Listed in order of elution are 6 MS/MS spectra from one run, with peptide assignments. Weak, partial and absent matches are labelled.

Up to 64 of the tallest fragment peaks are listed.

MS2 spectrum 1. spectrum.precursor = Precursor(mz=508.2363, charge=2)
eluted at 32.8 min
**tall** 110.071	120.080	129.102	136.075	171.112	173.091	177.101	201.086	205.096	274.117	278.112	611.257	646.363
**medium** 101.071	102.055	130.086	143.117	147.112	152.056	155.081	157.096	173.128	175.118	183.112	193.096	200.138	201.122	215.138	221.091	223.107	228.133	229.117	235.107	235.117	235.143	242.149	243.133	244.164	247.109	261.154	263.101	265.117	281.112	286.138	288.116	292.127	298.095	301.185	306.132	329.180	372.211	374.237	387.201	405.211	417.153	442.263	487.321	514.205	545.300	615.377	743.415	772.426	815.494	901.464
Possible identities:
* GFSLPPHC[+57.0215]T | high
Calculated mass: 1014.4593 Da
Cleavages seen: 5 of 8
Specificity: one end was not made by the enzyme
Fragment matches:
102.055: y1-H2O
110.071: imm H
120.080: imm F
177.101: a2
205.096: b2
274.117: b3-H2O
292.127: b3
306.132: y5(2+)
387.201: b4-H2O
405.211: b4
417.153: y3
514.205: y4
611.257: y5

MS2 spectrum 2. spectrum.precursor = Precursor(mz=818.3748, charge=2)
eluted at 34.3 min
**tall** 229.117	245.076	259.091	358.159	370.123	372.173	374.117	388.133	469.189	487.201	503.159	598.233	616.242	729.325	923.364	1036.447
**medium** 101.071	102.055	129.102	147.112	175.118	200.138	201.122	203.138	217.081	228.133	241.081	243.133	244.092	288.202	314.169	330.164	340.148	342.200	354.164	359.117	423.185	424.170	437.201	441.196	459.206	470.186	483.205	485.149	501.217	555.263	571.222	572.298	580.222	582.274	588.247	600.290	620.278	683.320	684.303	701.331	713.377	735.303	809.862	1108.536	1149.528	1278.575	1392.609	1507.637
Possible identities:
* KDNEIIGMDVC[+57.0215]GER | high
Calculated mass: 1634.7392 Da
Cleavages seen: 9 of 13
Specificity: one end was not made by the enzyme
Fragment matches:
102.055: imm E
175.118: y1
470.186: b4-NH3
572.298: a5
600.290: b5
620.278: y5
713.377: b6
735.303: y6
809.862: p-NH3(2+)
923.364: y8
1036.447: y9
1149.528: y10
1278.575: y11
1392.609: y12
1507.637: y13

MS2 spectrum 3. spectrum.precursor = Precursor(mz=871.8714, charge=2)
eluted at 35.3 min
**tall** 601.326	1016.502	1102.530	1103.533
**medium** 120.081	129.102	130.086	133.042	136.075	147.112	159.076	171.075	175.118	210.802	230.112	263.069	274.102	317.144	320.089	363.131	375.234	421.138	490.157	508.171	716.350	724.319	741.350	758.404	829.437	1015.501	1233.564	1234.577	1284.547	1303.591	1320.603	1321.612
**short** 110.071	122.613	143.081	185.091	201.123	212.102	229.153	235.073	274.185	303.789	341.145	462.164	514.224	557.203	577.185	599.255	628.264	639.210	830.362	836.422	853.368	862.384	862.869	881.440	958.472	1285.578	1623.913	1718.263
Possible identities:
* TGDM[+15.9949]SMSGEIDPETVR selected as M+2 | high
Calculated mass: 1739.7342 Da
Cleavages seen: 13 of 15
Fragment matches:
159.076: b2
175.118: y1
201.123: int TV
235.073: int M[+15.9949]S
263.069: int DM[+15.9949]
274.102: b3
274.185: y2
320.089: int GDM[+15.9949]
363.131: int SMSG
375.234: y3
421.138: b4
490.157: b5-H2O
508.171: b5
601.326: y5
639.210: b6
716.350: y6
829.437: y7
958.472: y8
1015.501: y9
1016.502: y9 isotope
1102.530: y10
1103.533: y10 isotope
1233.564: y11
1234.577: y11 isotope
1303.591: y12-NH3
1320.603: y12
1321.612: y12 isotope

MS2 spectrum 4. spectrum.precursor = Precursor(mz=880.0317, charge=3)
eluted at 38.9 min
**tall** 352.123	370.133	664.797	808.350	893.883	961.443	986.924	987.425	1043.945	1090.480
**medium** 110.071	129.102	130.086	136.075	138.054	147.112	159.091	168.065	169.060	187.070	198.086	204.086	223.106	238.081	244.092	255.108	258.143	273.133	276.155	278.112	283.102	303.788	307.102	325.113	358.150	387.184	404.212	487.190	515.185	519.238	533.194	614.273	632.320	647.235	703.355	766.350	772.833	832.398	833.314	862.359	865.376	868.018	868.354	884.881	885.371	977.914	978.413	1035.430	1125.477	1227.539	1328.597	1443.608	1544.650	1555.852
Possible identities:
* EGGGSYNWGNATDTHEEEALDQEK selected as M+1 | high
Calculated mass: 2636.0899 Da
Cleavages seen: 21 of 23
Fragment matches:
110.071: imm H
129.102: y1-H2O
130.086: y1-NH3
136.075: imm Y
147.112: y1
159.091: imm W
169.060: b2-H2O
187.070: b2
244.092: b3
258.143: y2-H2O
276.155: y2
278.112: int YN
283.102: b4-H2O
358.150: int NWG
370.133: b5-H2O
387.184: y3-NH3
404.212: y3
519.238: y4
533.194: b6-H2O
614.273: y10(2+)
632.320: y5
647.235: b7-H2O
664.797: y11(2+)
703.355: y6
772.833: y13(2+)
808.350: y14(2+)
832.398: y7
833.314: b8-H2O
865.376: y15(2+)
884.881: y16-H2O(2+)
885.371: y16-NH3(2+)
893.883: y16(2+)
961.443: y8
977.914: y17-H2O(2+)
978.413: y17-NH3(2+)
986.924: y17(2+)
987.425: y17(2+) isotope
1035.430: y18-NH3(2+)
1043.945: y18(2+)
1090.480: y9
1125.477: y19(2+)
1227.539: y10
1328.597: y11
1443.608: y12
1544.650: y13

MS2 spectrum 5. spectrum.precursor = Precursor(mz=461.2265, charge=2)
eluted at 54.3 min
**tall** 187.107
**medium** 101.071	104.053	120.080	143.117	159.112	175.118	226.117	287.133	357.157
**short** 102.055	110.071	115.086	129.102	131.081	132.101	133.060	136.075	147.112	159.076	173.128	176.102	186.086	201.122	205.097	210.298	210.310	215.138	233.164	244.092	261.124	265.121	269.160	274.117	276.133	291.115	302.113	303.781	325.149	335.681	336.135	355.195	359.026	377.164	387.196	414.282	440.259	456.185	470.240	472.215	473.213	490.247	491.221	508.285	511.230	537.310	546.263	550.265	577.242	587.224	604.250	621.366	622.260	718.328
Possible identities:
* TGQFGMIPA | high
Calculated mass: 920.4426 Da
Cleavages seen: 5 of 8
Specificity: one end was not made by the enzyme
Fragment matches:
101.071: imm Q
104.053: imm M
120.080: imm F
131.081: a2
159.076: b2
186.086: int GQ
187.107: y2
205.097: int FG
276.133: int QF
287.133: b3
336.135: int FGM
473.213: b5-H2O
491.221: b5
604.250: b6-H2O
622.260: b6

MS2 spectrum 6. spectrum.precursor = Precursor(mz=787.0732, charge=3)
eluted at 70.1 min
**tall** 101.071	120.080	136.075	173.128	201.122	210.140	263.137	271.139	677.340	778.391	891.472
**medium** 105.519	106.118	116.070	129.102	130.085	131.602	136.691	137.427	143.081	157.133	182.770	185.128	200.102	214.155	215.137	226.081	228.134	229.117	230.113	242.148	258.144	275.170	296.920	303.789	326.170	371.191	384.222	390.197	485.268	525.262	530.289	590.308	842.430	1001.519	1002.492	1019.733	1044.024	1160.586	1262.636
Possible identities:
* AAQITQLEELNQQLTSSLDQK selected as M+1 | medium
* AAQITQLEELN[+0.9840]QQLTSSLDQK | very low
A deamidated peptide is hard to tell from a heavier isotope of the unmodified one.
Fragment matches (first sequence):
101.071: imm Q
129.102: y1-H2O
130.085: y1-NH3
143.081: b2
258.144: y2-NH3
271.139: b3
275.170: y2
371.191: int QLE
384.222: b4
390.197: y3
485.268: b5
590.308: y5
677.340: y6
778.391: y7
891.472: y8
1001.519: y9-H2O

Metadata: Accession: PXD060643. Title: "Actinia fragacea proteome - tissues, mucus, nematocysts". Source organism: Actinia fragacea. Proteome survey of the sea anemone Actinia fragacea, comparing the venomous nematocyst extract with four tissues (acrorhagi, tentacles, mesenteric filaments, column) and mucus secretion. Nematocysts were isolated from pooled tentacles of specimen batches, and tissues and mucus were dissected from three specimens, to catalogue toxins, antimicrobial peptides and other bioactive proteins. Recorded for this sample: extract: SDT buffer protein extract, trypsin digest. The peptides result from digestion with trypsin. Acquisition details: instrument Q Exactive HF, fragmentation HCD.